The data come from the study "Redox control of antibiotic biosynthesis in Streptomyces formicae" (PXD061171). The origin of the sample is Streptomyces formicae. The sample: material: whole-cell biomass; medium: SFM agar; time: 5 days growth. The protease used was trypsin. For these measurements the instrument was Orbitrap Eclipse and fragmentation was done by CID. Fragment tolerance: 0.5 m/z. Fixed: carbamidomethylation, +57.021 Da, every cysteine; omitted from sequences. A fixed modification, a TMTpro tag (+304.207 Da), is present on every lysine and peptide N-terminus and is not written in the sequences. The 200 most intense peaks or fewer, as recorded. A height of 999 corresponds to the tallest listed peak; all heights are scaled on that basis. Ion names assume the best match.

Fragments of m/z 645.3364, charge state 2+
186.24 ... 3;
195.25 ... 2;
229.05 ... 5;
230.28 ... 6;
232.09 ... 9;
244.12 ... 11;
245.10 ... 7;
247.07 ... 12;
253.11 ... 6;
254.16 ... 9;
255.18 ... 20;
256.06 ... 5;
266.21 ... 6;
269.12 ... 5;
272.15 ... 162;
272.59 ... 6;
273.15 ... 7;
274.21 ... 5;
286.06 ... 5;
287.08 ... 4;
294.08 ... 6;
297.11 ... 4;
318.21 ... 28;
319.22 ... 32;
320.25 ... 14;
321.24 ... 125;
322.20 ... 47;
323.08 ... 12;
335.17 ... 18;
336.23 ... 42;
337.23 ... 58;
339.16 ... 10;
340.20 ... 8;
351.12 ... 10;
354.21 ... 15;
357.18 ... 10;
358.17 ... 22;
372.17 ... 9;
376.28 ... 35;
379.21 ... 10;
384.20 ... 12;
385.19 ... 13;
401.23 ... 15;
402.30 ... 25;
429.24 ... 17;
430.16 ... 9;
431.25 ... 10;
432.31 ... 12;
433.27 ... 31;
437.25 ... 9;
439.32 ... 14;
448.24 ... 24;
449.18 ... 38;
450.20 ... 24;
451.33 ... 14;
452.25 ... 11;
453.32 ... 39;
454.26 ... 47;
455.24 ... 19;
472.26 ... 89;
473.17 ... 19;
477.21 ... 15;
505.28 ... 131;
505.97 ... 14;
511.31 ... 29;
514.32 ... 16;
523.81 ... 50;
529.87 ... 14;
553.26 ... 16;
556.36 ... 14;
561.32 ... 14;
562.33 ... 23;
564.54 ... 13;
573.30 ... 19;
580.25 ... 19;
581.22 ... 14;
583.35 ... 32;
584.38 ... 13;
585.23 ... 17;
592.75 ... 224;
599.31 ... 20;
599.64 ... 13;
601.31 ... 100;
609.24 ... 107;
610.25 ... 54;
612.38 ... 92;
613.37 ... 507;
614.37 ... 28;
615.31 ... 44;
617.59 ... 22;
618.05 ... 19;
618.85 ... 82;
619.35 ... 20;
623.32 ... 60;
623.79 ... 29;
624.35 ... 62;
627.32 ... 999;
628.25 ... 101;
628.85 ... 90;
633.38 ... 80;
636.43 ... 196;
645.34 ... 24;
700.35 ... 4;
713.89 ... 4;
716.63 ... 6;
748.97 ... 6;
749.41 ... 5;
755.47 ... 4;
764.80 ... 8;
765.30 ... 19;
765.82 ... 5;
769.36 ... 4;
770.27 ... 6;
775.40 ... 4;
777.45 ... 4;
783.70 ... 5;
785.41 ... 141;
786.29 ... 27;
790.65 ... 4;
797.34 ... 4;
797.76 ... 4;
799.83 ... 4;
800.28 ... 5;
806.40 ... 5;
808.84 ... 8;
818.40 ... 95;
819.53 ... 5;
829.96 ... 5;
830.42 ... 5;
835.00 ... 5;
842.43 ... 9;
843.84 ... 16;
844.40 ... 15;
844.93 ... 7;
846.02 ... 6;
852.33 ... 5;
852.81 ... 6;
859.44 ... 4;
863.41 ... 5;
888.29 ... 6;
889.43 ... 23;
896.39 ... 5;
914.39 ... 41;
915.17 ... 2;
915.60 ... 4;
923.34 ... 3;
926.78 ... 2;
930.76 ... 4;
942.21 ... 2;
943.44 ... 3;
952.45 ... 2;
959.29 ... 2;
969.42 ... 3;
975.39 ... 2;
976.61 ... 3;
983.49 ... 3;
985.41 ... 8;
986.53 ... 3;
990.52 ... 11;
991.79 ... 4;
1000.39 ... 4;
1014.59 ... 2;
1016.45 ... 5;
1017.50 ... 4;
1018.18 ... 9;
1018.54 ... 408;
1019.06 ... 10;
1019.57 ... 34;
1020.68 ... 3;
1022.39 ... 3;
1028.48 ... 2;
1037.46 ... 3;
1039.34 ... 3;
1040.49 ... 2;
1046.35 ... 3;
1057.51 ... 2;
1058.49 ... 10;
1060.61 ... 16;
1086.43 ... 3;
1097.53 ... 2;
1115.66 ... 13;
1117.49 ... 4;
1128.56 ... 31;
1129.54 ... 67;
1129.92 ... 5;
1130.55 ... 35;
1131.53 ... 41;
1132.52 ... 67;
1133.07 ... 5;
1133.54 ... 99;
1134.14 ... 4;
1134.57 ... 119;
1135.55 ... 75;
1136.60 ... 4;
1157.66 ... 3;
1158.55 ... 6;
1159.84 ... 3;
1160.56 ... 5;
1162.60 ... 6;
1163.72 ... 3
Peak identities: 1018.54: b7, 636.43: precursor-H2O++, 272.15: y2, 785.41: y7, 505.28: b2, 601.31: y5, 818.40: b5, 472.26: y4, 454.26: y4-H2O, 914.39: y8, 376.28: b1, 583.35: y5-H2O, 786.29: y7 13C, 889.43: b6, 455.24: y4-H2O 13C, 473.17: y4 13C, 819.53: b5 13C
Peptide: AEPSEAEPR
How sure: 99%
Elemental formula: C48[13C]7H89N13[15N]2O20
Error: -0.1 ppm
Backbone bonds with an ion: 6 of 8
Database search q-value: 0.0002
Protein: Serine/threonine protein kinase (KY5_6481, A0A291QIF1)
Position in protein: 138-146
Species: Streptomyces formicae